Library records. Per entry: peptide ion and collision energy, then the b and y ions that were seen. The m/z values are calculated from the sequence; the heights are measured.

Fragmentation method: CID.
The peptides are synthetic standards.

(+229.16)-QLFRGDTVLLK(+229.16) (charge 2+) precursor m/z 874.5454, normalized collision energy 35
358.229	80	b1
376.276	390	y1
471.313	70	b2
473.769	30	b6++
489.360	230	y2
524.293	10	b7++
573.827	50	b8++
602.444	210	y3
618.381	70	b3
630.369	130	b9++
639.393	30	y9++
686.911	90	b10++
695.935	120	y10++
701.512	70	y4
774.482	160	b4
802.560	879	y5
831.504	110	b5
917.587	40	y6
946.531	999	b6
974.608	220	y7
1047.578	50	b7
1130.709	50	y8
1146.647	110	b8
1259.731	200	b9
1277.778	40	y9
1372.815	320	b10
1390.862	130	y10

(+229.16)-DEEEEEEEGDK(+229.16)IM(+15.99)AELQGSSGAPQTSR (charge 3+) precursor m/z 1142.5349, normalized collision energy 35
474.240	111	b2
588.310	278	y5
603.282	111	b3
716.369	111	y7
732.325	166	b4
803.401	111	y8
861.368	166	b5
889.404	333	b11++
890.433	166	y9
945.946	444	b12++
947.454	500	y10
990.410	222	b6
1003.531	721	y17++
1019.464	166	b13++
1075.513	166	y11
1089.555	166	y19++
1119.453	166	b7
1176.046	55	b16++
1188.597	278	y12
1218.597	111	y21++
1240.075	222	b17++
1248.495	278	b8
1283.119	111	y22++
1305.517	55	b9
1317.639	111	y13
1347.640	55	y23++
1388.676	278	y14
1419.647	111	b22++
1420.544	999	b10

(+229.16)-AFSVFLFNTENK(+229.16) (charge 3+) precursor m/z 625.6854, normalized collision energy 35
301.207	21	b1
360.708	62	y4++
376.276	375	y1
417.730	125	y5++
448.276	520	b2
490.319	999	y2
491.264	312	y6++
535.308	42	b3
547.806	62	y7++
619.361	354	y3
634.376	166	b4
720.409	208	y4
781.445	437	b5
834.452	146	y5
894.529	728	b6
981.520	42	y6
1041.597	437	b7
1155.640	146	b8

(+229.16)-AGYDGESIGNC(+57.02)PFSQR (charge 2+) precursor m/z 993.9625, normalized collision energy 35
301.207	30	b1
358.229	40	b2
390.210	20	y3
521.292	80	b3
539.759	20	y9++
634.331	140	y5
636.319	929	b4
693.341	40	b5
794.361	140	y6
815.352	10	y14++
822.383	210	b6
908.404	50	y7
909.415	150	b7
965.426	230	y8
1022.499	100	b8
1078.510	70	y9
1079.521	80	b9
1165.542	270	y10
1193.564	100	b10
1294.584	20	y11
1351.606	999	y12
1353.594	150	b11
1450.647	10	b12
1466.633	90	y13
1597.715	40	b13
1629.696	30	y14
1684.747	20	b14
1686.718	100	y15
1812.806	70	b15

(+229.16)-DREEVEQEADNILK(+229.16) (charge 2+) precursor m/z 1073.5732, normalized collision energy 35
345.197	30	b1
376.276	230	y1
489.360	190	y2
501.298	30	b2
602.444	60	y3
622.801	10	b8++
630.341	50	b3
715.833	120	b10++
716.487	949	y4
758.906	10	y11++
759.383	100	b4
772.855	120	b11++
829.397	70	b12++
831.514	90	y5
858.452	60	b5
885.939	40	b13++
901.478	999	y13++
902.551	230	y6
987.494	300	b6
1031.593	70	y7
1115.553	50	b7
1159.652	120	y8
1244.596	180	b8
1288.695	60	y9
1315.633	60	b9
1387.763	100	y10
1430.660	979	b10
1516.806	50	y11
1544.703	60	b11
1645.848	30	y12
1657.787	60	b12
1770.871	130	b13
1801.949	40	y13

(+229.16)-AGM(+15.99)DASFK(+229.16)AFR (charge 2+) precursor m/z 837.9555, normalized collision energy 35
301.207	60	b1
322.187	10	y2
358.229	40	b2
393.224	20	y3
505.264	20	b3
528.314	210	y7++
585.827	20	y8++
620.291	350	b4
641.847	20	b8++
677.365	20	b9++
687.856	20	y10++
691.328	40	b5
750.482	110	y4
778.360	40	b6
897.551	50	y5
925.429	20	b7
984.583	60	y6
1055.620	999	y7
1170.647	60	y8
1282.687	30	b8
1353.724	20	b9
1374.704	40	y10
1500.792	50	b10

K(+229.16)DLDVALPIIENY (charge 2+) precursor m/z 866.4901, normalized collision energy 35
296.124	20	y2
425.167	30	y3
473.292	10	b2
492.800	40	b7++
538.251	40	y4
541.326	20	b8++
586.376	10	b3
597.868	50	b9++
654.410	90	b10++
701.403	50	b4
718.932	50	b11++
748.388	699	y6
775.953	210	b12++
800.472	140	b5
871.509	30	b6
932.509	40	y8
984.593	999	b7
1031.577	10	y9
1194.729	100	b9
1307.814	90	b10
1436.856	20	b11

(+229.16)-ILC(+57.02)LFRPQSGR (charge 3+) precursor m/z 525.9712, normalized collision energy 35
175.119	90	y1
232.140	30	y2
272.646	80	y5++
319.172	60	y3
343.254	230	b1
350.696	50	y6++
424.230	80	y7++
447.231	160	y4
456.338	290	b2
480.772	120	y8++
544.284	999	y5
560.788	140	y9++
565.341	60	b7++
616.369	340	b3
617.330	609	y10++
629.371	230	b8++
672.887	320	b9++
700.385	40	y6
701.397	659	b10++
729.453	480	b4
876.521	100	b5

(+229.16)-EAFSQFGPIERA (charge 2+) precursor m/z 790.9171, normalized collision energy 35
246.156	40	y2
359.213	160	b1
375.199	20	y3
430.250	180	b2
459.246	10	y8++
488.283	20	y4
502.762	10	y9++
576.296	30	y10++
577.318	220	b3
585.336	100	y5
611.814	40	y11++
642.357	180	y6
664.350	140	b4
746.393	999	b11++
792.409	30	b5
917.484	100	y8
939.477	320	b6
996.499	290	b7
1004.516	280	y9
1093.552	10	b8
1151.584	220	y10
1206.636	90	b9
1222.621	320	y11
1335.678	130	b10

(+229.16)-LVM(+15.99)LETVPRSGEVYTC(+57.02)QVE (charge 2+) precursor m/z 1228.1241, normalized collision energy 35
442.323	125	b2
779.429	62	b12++
828.963	62	b13++
831.485	125	b5
898.398	62	y7
910.495	125	b14++
932.532	125	b6
933.949	62	y16++
961.019	125	b15++
1027.440	125	y8
1031.601	250	b7
1041.034	125	b16++
1057.001	62	y18++
1084.462	125	y9
1105.063	375	b17++
1128.654	62	b8
1154.598	999	b18++
1171.494	62	y10
1424.647	874	y12
1523.716	125	y13
1557.851	125	b12
1624.764	250	y14
1656.919	62	b13
1753.806	125	y15
1866.890	125	y16

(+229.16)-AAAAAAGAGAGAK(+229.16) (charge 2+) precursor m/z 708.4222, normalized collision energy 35
301.207	250	b1
372.244	350	b2
376.276	500	y1
416.248	20	y8++
443.282	549	b3
447.313	100	y2
487.285	20	y10++
504.334	400	y3
514.319	769	b4
522.804	60	y11++
558.322	70	y12++
575.371	230	y4
585.356	999	b5
632.393	719	y5
656.393	879	b6
703.430	30	y6
713.414	180	b7
760.451	999	y7
784.451	539	b8
831.489	719	y8
841.473	250	b9
902.526	579	y9
912.510	280	b10
969.531	150	b11
973.563	549	y10
1040.569	190	b12
1044.600	300	y11
1115.637	300	y12

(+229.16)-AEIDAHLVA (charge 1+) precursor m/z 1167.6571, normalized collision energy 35
430.250	50	b2
543.334	40	b3
658.361	410	b4
729.398	230	b5
866.457	519	b6
867.457	30	y8
979.541	879	b7
1078.609	999	b8

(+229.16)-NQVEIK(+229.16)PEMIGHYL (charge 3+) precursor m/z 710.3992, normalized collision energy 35
295.165	30	y2
432.224	20	y3
472.272	20	b2
489.246	30	y4
571.340	50	b3
585.866	290	b6++
602.330	40	y5
634.392	20	b7++
658.865	30	y9++
698.914	80	b8++
700.383	70	b4
733.370	20	y6
764.434	150	b9++
813.467	20	b5
820.976	480	b10++
829.463	100	y12++
849.487	999	b11++
893.492	20	y13++
918.016	300	b12++
959.466	60	y8